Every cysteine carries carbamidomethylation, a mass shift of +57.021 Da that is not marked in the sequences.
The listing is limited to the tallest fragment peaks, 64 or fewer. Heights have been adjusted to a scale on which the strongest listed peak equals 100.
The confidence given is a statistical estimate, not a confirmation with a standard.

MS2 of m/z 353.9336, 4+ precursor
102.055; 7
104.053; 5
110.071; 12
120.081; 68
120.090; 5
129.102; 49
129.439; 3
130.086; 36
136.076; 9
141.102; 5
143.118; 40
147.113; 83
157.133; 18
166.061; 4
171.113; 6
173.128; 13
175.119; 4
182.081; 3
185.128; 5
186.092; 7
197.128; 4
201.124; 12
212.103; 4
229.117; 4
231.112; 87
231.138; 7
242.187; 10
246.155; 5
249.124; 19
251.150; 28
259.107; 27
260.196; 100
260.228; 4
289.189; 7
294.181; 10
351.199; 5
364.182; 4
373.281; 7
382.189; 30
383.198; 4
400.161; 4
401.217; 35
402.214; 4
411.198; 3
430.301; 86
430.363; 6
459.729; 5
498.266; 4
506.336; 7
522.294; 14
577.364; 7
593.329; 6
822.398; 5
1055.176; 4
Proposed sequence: LHMLPADHFGFK, probability 0.99
PTMs: none; Molecular formula: C67H97N17O15S; Precursor error: -1.3 ppm; Neutral mass: 1411.705 Da; Termini: one end was not made by the enzyme; Order not shown by the fragments: L1-H2, A6-H8
Marked peaks: 147.113 y1, 294.181 y2, 351.199 y3, 498.266 y4, 411.198 y7 2+, 459.729 y8 2+, 251.150 b2, 382.189 b3, 129.102 y1-H2O, 130.086 y1-NH3, 364.182 b3-H2O, 400.161 internal DHF, 104.053 imm(M), 110.071 imm(H), 120.081 imm(F)

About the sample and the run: Protease used: trypsin. Method used for fragmentation: HCD.